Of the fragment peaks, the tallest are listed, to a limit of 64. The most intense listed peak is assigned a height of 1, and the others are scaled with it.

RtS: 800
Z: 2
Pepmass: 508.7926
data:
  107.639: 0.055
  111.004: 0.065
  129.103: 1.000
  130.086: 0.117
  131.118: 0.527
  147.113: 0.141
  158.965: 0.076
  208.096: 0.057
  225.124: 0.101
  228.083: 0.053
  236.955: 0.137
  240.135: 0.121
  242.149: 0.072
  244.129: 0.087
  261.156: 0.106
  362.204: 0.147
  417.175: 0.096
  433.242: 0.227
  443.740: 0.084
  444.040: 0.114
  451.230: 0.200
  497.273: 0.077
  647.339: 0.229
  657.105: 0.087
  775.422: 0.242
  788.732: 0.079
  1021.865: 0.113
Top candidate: IQKDVATNK - firm, 99%
Modified residues: none
Molecular formula: C43H77N13O15
Monoisotopic mass: 1015.5662 Da
Error: +4.4 ppm
Observed mass: 1015.571 Da
Order not fixed by the main ion series: I1-Q2, D4-V5
Peak identities: 129.103: y(1)-18, 130.086: y(1)-17, 147.113: y(1), 225.124: b(2)-17, 242.149: b(2), 244.129: y(2)-17, 261.156: y(2), 362.204: y(3), 433.242: y(4), 443.740: y(8)-17(2+), 647.339: y(6), 775.422: y(7)

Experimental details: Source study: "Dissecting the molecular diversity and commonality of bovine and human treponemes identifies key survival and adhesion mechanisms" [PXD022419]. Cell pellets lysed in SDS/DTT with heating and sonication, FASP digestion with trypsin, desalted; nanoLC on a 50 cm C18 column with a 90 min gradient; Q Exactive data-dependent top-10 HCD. Sample details: material: cell pellet. The sample was digested using trypsin. Recorded on Q Exactive.